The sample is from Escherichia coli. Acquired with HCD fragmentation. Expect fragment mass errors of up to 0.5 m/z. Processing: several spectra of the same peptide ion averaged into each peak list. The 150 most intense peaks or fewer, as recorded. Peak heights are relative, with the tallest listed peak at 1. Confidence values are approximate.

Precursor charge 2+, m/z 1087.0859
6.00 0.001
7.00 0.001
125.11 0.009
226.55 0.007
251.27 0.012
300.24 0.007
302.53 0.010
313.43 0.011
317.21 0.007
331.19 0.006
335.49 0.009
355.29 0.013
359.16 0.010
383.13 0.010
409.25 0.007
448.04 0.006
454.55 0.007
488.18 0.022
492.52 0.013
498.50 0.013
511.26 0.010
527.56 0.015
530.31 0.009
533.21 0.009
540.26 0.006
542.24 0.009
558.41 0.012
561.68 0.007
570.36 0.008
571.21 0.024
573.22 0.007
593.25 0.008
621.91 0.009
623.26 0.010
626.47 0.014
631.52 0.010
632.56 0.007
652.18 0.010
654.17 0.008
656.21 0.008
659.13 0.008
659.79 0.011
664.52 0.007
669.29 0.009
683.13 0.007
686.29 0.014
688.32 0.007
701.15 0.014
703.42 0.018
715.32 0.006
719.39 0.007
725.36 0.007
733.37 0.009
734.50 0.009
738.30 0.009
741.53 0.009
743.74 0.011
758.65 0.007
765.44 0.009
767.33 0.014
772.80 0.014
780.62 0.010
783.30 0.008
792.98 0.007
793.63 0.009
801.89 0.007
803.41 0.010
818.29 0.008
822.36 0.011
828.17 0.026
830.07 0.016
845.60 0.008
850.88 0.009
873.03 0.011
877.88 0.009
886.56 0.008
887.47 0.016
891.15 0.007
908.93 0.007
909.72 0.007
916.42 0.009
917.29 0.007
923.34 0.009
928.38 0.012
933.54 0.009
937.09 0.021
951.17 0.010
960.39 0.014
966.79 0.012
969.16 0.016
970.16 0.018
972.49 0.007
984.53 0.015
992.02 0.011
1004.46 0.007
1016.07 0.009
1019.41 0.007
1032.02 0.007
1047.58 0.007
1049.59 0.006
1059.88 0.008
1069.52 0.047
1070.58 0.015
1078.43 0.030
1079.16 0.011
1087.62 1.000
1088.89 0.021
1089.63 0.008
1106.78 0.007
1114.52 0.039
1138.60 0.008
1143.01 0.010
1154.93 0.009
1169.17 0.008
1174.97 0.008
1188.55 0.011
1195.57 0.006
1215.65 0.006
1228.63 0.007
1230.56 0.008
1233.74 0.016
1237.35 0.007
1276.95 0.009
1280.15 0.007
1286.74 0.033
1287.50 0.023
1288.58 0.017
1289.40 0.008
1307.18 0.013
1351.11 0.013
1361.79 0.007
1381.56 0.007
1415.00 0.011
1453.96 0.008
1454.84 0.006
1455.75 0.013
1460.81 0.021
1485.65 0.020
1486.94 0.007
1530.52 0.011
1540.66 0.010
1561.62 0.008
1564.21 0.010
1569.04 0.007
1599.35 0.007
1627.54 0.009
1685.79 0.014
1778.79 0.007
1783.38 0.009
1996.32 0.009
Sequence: KLMDSIAKGDEVLTNGGLVGR
Probability: 99%
Elemental formula: C92H161N27O31S
Theoretical neutral mass: 2172.1573 Da
Explained intensity: 9%
Bonds covered: 8 of 20
Species: Escherichia coli
Peak annotations:
  1114.52 y11
  1286.74 y13
  1078.43 precursor-H2O++
  488.18 b4
  1485.65 y15
  887.47 b8
  1685.79 y17
  355.29 b3-H2O
  558.41 y6
  1188.55 b11
  916.42 a9
  886.56 y9
  688.32 b6
  331.19 y3
  540.26 y6-H2O